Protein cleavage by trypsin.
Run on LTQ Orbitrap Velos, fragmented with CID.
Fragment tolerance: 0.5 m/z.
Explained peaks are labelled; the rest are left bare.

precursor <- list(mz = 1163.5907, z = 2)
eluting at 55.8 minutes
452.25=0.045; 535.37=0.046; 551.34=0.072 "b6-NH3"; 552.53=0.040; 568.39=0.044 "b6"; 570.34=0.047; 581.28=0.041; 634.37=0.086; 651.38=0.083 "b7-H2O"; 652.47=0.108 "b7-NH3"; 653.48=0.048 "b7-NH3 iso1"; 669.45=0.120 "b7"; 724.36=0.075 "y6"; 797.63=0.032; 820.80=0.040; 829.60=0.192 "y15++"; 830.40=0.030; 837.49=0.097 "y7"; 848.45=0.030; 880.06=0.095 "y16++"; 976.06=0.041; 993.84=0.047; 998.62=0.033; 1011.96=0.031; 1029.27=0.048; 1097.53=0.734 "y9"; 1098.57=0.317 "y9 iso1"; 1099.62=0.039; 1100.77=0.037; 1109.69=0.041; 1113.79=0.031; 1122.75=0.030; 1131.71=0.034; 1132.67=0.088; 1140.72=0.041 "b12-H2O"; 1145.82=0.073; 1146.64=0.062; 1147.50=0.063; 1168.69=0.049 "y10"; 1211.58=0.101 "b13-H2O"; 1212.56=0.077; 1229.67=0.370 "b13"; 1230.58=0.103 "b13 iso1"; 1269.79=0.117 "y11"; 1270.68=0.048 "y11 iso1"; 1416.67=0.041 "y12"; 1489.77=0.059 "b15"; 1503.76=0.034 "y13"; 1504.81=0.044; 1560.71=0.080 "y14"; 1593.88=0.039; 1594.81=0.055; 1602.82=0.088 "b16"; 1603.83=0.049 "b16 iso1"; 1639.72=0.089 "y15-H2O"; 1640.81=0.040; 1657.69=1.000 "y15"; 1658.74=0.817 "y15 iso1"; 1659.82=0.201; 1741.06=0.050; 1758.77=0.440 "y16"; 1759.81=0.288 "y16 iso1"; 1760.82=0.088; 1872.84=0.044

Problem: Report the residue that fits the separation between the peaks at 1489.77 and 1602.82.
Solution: gap=113.05; residue=leucine or isoleucine (L/I); residue mass=113.08

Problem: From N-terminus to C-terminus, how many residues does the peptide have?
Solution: 22 residues.

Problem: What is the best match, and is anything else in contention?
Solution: VAVANITPGSM[Oxidation]TAPYLNTQSFK - very high